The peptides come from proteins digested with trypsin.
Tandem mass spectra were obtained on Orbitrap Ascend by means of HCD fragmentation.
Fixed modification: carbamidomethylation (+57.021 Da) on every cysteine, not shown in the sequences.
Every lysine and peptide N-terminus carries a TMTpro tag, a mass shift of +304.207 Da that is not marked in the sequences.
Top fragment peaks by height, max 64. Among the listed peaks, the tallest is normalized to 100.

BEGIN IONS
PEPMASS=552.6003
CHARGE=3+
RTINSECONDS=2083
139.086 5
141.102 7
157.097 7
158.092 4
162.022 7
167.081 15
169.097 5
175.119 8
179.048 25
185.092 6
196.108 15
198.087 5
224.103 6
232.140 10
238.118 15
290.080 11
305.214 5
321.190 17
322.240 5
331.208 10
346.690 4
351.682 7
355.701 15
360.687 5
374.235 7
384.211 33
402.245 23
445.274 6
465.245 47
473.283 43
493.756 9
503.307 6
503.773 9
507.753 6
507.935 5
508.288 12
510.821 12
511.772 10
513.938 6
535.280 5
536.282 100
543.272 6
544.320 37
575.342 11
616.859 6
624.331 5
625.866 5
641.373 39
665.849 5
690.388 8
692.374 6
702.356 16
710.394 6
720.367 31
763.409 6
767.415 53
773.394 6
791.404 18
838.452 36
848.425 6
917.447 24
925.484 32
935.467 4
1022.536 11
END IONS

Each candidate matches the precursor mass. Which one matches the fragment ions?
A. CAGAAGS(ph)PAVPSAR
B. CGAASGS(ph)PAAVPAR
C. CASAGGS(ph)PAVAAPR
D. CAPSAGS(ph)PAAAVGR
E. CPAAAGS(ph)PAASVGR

D; CAPSAGS(ph)PAAAVGR.

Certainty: almost certain, 99%
Peak identities: 141.102 is AP-CO internal | 157.097 is VG internal | 158.092 is y1-NH3 | 167.081 is PS-H2O internal | 169.097 is AP internal | 175.119 is y1 | 185.092 is PS internal | 232.140 is y2 | 305.214 is intact tag | 321.190 is y7(2+) | 331.208 is y3 | 355.701 is y8-H3PO4(2+) | 384.211 is y9-H3PO4(2+) | 402.245 is y4 | 465.245 is b1 | 473.283 is y5 | 508.288 is a2 | 511.772 is y12-H3PO4(2+) | 536.282 is b2 | 544.320 is y6 | 641.373 is y7 | 692.374 is a4 | 702.356 is b4-H2O | 710.394 is y8-H3PO4 | 720.367 is b4 | 763.409 is a5 | 767.415 is y9-H3PO4 | 773.394 is b5-H2O | 791.404 is b5 | 838.452 is y10-H3PO4 | 848.425 is b6 | 917.447 is b7-H3PO4 | 925.484 is y11-H3PO4 | 1022.536 is y12-H3PO4